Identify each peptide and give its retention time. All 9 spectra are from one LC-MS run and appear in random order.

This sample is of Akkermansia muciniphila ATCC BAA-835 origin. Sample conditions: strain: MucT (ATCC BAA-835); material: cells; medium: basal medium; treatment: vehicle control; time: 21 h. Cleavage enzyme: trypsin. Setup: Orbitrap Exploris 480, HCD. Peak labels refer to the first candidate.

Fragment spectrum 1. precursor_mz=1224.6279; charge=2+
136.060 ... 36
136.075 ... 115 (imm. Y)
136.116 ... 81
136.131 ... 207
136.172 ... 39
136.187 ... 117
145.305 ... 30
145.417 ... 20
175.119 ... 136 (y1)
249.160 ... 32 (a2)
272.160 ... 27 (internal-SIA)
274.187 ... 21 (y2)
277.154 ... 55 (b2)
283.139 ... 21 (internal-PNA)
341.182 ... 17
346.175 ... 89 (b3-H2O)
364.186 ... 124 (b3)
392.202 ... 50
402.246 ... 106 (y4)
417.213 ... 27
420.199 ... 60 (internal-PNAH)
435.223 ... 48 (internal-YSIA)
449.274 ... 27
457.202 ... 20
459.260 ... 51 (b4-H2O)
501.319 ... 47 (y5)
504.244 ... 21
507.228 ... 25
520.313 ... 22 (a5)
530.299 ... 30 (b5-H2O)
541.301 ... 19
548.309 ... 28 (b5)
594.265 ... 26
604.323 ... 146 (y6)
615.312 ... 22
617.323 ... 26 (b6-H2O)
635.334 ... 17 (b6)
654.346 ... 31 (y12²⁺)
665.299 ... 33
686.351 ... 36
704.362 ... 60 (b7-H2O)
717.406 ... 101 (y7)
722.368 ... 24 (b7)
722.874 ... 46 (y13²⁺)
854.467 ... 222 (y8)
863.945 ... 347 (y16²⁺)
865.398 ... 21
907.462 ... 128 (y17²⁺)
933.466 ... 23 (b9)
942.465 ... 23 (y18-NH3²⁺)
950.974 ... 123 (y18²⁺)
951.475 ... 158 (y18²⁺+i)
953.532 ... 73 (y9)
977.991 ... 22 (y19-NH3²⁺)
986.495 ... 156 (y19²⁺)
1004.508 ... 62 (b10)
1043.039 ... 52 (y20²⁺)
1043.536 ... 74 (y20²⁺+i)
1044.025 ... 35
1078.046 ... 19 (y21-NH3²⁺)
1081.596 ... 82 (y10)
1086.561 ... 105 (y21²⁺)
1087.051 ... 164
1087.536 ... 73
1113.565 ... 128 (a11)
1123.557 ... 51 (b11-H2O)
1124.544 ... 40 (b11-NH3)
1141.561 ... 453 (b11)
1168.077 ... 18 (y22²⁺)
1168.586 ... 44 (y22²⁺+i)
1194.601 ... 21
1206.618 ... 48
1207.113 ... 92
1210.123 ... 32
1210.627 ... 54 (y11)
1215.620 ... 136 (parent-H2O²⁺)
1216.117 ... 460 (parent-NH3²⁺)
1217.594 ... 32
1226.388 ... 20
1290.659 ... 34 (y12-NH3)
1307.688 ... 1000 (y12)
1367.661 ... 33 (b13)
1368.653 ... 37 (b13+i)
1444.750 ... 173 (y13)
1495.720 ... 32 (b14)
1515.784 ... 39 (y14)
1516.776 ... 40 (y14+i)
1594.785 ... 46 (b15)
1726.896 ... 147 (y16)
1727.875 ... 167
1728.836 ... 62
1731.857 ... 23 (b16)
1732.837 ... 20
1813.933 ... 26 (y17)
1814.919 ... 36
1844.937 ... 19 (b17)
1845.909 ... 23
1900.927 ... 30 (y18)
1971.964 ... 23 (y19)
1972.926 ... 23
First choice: LYSIASSPNAHPEQVHLCVGAVR
Confidence in the match: very strong, 99%
tR = 26.2 min

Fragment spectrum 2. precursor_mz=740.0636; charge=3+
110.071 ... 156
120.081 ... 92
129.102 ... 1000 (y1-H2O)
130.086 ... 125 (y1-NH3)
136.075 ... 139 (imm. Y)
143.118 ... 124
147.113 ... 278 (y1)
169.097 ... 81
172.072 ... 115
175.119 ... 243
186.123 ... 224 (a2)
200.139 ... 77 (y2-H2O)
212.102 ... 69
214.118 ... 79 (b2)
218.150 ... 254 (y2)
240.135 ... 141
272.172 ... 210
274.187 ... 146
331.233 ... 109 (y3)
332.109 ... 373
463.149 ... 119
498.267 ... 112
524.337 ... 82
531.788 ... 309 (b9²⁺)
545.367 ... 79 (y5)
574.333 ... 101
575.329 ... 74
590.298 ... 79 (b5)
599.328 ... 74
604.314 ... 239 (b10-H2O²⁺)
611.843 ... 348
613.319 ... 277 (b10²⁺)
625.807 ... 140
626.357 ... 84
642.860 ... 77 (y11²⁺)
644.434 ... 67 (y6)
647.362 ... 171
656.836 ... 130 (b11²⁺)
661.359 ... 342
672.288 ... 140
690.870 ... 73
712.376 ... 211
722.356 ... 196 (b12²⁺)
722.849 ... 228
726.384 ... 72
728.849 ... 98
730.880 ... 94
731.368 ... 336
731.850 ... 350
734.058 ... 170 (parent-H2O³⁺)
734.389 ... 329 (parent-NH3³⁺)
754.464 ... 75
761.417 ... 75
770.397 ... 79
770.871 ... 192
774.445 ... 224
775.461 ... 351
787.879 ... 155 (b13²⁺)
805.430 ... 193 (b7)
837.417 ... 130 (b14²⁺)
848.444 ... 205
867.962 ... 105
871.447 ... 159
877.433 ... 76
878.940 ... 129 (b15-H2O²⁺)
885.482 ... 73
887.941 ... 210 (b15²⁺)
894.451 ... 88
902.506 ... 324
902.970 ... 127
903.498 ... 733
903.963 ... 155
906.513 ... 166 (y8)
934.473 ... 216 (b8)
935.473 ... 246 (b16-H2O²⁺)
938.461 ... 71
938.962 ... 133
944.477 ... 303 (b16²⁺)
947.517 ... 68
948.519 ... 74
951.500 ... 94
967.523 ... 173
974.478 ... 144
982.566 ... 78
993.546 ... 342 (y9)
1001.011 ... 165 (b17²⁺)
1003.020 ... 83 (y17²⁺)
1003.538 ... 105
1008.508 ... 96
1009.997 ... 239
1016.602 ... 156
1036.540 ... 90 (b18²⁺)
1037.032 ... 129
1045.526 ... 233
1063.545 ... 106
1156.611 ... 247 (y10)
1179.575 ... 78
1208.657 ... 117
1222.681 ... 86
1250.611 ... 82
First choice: NVGRYSKEKYSMMVTLLAK
Confidence in the match: very strong, 99%
tR = 26.7 min

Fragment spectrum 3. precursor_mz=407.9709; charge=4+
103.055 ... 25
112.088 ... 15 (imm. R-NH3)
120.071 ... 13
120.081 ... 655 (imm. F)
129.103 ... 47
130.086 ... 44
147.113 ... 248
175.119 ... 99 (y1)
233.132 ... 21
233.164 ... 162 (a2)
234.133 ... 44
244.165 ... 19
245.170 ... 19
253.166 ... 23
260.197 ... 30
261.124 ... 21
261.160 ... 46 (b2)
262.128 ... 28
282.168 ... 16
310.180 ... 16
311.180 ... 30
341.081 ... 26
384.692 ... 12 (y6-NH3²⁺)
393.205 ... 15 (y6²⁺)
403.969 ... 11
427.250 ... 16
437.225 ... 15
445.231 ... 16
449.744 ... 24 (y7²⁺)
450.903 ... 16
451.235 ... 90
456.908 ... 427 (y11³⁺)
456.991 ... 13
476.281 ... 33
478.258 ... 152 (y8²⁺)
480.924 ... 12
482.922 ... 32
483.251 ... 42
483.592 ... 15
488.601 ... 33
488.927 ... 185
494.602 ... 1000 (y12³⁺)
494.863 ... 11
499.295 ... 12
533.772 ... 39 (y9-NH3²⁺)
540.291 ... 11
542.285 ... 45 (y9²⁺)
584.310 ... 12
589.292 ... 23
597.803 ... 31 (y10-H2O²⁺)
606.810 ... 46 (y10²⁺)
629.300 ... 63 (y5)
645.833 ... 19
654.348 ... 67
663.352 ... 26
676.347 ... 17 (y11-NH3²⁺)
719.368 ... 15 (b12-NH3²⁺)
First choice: FLREQGLRPQNDR
Confidence in the match: very strong, 99%
tR = 11.9 min

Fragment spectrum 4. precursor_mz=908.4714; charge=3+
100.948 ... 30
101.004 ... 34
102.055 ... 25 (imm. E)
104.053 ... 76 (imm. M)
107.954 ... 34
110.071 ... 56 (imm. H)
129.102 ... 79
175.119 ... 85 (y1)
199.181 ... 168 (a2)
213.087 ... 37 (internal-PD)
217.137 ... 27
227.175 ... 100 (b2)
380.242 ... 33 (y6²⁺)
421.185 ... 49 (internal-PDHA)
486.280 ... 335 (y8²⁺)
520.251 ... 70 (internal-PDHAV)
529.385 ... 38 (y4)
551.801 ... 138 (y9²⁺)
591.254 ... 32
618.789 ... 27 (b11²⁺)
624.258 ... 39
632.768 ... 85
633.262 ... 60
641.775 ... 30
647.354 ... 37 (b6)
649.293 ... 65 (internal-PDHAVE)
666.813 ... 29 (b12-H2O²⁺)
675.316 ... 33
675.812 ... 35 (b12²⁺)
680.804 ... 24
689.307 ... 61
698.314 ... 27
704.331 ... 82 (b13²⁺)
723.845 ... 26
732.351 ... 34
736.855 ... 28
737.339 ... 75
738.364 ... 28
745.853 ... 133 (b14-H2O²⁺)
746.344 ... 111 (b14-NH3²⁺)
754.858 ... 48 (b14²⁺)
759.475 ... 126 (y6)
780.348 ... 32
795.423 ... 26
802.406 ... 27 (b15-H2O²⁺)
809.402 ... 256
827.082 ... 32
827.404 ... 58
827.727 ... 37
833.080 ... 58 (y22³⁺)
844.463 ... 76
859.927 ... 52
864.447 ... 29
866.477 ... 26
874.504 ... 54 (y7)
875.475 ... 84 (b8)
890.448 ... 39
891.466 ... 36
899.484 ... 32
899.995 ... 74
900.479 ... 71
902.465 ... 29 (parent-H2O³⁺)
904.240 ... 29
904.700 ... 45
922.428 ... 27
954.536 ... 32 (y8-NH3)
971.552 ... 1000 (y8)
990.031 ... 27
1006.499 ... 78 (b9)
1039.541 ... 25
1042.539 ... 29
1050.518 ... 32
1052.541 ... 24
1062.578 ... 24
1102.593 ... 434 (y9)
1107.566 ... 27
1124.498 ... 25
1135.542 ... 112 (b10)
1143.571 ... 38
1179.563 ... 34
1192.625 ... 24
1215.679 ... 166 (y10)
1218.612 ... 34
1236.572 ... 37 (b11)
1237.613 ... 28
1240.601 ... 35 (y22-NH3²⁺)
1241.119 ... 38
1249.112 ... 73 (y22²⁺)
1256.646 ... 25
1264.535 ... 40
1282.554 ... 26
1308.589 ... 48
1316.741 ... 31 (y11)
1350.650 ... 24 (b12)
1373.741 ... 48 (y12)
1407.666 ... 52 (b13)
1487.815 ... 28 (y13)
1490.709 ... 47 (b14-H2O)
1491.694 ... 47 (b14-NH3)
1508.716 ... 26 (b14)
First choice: LLPDHAVEMETNGTIMPDTELLKR
Confidence in the match: strong, 90%
tR = 30.9 min

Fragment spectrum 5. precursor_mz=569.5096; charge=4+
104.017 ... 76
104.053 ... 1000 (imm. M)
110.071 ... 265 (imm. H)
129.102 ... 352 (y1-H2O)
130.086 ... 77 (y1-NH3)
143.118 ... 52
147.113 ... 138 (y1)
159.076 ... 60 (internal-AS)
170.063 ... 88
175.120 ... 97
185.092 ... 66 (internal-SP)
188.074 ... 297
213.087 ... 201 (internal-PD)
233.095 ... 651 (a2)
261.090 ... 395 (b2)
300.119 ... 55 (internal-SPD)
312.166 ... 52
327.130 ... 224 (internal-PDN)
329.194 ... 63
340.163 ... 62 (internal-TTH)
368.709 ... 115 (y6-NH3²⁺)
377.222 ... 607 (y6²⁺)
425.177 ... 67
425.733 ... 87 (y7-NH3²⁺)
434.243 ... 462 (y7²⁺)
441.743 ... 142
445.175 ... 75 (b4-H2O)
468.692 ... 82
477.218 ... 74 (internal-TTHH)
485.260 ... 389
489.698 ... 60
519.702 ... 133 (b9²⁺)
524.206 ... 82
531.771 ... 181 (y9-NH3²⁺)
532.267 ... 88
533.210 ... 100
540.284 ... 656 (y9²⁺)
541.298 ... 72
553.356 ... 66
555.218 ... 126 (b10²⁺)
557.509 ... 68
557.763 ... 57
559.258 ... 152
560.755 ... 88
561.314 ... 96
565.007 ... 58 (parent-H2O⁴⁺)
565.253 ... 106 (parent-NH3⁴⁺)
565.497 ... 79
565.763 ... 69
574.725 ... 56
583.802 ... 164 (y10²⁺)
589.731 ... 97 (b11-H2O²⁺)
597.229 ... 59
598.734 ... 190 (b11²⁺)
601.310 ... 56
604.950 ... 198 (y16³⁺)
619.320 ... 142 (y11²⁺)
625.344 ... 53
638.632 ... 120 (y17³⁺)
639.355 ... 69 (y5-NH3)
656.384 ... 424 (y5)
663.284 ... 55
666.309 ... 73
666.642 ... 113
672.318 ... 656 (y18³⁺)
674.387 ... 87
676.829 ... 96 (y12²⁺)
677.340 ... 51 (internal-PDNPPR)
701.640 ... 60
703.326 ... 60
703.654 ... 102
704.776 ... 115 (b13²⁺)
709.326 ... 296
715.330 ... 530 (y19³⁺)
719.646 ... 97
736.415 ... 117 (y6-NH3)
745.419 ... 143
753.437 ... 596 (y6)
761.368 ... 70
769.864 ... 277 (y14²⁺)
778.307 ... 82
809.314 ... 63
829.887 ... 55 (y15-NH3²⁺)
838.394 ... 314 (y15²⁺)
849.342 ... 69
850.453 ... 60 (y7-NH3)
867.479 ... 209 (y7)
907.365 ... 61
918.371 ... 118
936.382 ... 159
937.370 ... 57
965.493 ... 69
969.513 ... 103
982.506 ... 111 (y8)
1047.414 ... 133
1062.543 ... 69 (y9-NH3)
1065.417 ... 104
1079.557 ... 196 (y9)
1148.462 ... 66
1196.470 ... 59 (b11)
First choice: METTHHGEDASPDNPPRQQK
Confidence in the match: very strong, 99%
tR = 7.4 min

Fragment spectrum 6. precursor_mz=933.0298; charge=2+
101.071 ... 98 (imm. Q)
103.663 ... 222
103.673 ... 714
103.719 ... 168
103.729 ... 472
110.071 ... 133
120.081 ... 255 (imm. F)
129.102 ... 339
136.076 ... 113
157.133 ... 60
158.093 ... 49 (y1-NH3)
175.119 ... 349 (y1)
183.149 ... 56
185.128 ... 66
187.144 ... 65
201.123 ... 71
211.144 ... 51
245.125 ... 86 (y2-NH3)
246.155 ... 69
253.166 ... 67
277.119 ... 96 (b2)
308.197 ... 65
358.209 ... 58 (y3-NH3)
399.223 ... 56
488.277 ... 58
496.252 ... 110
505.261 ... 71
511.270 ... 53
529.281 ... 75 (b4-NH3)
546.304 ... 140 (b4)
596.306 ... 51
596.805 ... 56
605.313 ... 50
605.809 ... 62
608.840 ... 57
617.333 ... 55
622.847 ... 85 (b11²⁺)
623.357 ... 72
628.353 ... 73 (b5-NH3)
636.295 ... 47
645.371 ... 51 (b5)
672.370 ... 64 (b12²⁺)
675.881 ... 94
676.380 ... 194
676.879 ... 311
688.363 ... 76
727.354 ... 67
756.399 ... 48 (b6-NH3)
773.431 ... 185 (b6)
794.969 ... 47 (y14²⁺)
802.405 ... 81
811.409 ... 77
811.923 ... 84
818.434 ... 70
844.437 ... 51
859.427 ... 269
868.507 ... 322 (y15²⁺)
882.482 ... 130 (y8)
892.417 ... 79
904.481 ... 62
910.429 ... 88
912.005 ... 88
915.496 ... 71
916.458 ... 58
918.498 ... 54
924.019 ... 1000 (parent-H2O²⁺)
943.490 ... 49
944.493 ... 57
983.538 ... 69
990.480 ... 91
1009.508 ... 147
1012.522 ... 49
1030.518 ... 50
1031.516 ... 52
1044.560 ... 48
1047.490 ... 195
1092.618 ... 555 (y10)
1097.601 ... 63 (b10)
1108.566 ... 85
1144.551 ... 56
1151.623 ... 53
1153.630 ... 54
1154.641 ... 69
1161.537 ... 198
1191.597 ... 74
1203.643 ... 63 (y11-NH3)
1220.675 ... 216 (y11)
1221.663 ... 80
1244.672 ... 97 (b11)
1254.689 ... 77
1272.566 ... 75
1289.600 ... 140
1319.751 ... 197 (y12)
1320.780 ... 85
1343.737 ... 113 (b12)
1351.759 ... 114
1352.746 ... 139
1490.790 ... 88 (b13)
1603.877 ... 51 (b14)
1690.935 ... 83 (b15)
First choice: EFIRVQPIGGFVFLSR
Confidence in the match: very strong, 99%
Probably mixed in: ALPPLMGPDTTVVTLQNGMGNAEEIAR (3+), giving 185.128: b2, 246.155: y2, 623.357: b6, 688.363: y6, 802.405: y7, 859.427: y8, 1047.490: y10, 1161.537: y11
tR = 41.5 min

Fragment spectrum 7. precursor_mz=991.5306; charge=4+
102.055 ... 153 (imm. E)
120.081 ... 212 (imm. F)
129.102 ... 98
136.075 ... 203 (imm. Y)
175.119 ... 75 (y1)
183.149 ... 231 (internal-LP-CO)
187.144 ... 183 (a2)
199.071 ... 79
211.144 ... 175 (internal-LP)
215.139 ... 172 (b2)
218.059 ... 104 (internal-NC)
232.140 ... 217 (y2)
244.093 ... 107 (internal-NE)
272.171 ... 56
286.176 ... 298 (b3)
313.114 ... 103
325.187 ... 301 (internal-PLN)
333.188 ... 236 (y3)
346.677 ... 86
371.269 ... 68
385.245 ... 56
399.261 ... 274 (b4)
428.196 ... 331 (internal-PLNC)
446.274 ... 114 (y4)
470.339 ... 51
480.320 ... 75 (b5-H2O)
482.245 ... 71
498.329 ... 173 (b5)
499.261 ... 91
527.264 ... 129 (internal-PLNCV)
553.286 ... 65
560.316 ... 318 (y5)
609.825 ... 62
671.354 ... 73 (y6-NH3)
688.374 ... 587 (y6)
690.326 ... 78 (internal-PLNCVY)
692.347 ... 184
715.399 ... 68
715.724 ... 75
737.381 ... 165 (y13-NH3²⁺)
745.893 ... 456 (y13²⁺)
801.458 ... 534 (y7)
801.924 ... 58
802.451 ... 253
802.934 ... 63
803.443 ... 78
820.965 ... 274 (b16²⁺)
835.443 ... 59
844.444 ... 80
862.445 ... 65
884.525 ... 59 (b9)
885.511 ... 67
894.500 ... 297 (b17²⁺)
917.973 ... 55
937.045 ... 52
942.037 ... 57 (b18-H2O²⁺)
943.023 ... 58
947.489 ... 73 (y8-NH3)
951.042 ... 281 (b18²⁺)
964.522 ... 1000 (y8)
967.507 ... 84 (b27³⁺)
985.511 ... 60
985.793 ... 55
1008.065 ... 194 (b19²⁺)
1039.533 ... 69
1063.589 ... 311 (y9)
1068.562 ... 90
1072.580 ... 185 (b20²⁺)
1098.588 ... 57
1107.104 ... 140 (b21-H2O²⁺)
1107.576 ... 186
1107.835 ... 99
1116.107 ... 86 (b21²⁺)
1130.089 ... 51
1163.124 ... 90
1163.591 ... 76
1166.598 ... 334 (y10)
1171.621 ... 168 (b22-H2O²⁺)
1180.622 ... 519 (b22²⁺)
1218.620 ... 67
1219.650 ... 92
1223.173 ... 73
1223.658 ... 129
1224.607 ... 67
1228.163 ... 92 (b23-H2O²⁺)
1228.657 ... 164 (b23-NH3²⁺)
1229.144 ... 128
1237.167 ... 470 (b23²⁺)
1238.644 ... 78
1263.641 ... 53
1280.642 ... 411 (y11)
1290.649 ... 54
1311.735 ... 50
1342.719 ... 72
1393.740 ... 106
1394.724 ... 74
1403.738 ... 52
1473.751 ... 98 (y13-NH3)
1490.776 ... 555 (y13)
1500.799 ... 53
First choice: TLALVGKNSKGELTLDFINESELPLNCVYIQNLTGR
Confidence in the match: very strong, 99%
tR = 48.1 min

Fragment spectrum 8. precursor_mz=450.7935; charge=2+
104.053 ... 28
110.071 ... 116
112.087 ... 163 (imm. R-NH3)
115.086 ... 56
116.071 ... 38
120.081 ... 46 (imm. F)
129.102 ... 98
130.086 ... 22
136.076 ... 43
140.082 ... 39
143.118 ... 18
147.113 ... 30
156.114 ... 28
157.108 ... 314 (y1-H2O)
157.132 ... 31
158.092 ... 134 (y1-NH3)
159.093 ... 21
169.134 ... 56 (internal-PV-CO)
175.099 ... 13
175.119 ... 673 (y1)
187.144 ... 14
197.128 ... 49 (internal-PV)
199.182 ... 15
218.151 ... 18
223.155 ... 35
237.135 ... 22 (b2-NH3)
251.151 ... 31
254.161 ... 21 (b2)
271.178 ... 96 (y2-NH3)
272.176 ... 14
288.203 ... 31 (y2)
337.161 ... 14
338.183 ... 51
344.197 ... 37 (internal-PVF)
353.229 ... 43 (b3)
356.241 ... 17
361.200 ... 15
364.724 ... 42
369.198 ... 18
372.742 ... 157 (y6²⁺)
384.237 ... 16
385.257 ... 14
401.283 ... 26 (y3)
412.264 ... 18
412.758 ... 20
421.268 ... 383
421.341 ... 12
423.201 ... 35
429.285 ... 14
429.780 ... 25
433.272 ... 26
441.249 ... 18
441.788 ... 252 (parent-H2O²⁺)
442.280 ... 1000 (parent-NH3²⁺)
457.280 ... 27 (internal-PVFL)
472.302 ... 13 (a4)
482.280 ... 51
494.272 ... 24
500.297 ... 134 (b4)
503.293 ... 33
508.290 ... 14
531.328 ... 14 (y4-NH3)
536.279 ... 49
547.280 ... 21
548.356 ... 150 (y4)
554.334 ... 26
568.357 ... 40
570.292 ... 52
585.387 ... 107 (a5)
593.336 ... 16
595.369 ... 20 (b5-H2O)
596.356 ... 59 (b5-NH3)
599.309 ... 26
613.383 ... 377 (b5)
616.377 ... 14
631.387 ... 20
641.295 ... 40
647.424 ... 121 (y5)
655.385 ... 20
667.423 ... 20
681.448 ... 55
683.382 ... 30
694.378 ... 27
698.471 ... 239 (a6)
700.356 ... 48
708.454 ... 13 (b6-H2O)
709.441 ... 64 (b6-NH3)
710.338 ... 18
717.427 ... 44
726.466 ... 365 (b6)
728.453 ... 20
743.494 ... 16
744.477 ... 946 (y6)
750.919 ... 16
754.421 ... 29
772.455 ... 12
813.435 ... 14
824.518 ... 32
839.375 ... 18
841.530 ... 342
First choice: RPVFLLR
Confidence in the match: very strong, 99%
tR = 23.2 min

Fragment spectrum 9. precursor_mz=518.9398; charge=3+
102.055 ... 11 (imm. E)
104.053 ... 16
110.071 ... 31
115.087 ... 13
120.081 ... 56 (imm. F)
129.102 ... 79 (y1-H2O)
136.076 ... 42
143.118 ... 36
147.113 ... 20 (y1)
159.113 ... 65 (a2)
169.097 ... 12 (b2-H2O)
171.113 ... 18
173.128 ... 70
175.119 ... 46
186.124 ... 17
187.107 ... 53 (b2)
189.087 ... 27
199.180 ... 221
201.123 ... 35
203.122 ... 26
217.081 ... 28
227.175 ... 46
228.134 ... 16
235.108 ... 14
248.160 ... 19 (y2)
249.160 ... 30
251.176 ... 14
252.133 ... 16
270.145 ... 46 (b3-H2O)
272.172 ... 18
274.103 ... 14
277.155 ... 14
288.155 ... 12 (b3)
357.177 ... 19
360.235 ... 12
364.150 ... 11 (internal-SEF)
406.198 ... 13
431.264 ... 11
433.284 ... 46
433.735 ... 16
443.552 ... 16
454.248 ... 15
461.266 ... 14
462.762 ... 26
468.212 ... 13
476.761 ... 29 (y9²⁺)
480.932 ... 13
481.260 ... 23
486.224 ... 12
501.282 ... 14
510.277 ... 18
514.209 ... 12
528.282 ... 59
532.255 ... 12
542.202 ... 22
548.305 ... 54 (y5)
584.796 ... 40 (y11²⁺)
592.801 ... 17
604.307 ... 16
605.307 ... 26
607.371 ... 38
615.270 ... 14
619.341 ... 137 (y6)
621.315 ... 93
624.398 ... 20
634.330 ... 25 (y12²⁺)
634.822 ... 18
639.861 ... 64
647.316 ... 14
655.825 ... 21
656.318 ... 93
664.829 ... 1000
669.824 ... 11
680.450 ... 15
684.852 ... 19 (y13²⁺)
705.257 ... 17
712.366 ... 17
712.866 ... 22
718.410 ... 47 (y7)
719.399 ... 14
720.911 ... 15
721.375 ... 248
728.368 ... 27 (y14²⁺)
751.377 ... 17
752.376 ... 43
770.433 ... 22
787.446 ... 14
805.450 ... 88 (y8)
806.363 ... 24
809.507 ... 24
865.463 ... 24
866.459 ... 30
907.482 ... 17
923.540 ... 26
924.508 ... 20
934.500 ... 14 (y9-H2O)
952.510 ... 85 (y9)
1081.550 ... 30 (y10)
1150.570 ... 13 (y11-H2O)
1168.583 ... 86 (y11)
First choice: VSTVSEFSVADGKTK
Confidence in the match: very strong, 99%
tR = 18.7 min